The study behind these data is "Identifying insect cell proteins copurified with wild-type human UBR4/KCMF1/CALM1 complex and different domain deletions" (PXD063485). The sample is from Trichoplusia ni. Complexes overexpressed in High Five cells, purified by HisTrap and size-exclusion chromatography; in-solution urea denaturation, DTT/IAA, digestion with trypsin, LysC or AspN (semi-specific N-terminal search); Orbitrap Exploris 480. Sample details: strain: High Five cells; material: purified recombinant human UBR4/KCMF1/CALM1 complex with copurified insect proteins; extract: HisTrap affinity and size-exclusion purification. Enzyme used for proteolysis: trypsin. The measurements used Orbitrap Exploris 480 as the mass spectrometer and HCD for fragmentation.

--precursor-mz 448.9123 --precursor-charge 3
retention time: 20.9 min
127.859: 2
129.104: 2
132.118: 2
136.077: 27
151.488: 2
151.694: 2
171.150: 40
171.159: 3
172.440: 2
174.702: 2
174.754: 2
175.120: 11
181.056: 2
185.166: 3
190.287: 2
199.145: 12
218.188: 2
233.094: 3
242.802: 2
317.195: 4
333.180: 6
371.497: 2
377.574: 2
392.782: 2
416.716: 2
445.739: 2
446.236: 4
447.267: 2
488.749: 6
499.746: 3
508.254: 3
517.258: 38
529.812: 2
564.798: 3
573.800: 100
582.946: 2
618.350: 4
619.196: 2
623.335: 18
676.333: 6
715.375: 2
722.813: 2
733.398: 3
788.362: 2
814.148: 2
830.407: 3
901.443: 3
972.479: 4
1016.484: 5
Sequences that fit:
1) VVLGSGRTEEAAR (confidence 99%)
Modifications: none | Formula: C55H97N19O20 | Theoretical neutral mass: 1343.7157 Da | Precursor mass error: -0.5 ppm | Share of listed intensity explained: 69% | Taxon: Trichoplusia ni | Residues the ladder does not order: S5-G6, T8-E9
Fragment assignments: 171.150 is a_2 | 175.120 is y_1 | 199.145 is b_2 | 317.195 is y_3 | 416.716 is y_7^2 | 446.236 is y_4 | 488.749 is y_9^2 | 508.254 is y_10-18^2 | 517.258 is y_10^2 | 564.798 is y_11-18^2 | 573.800 is y_11^2 | 623.335 is y_12^2 | 676.333 is y_6 | 1016.484 is y_10-17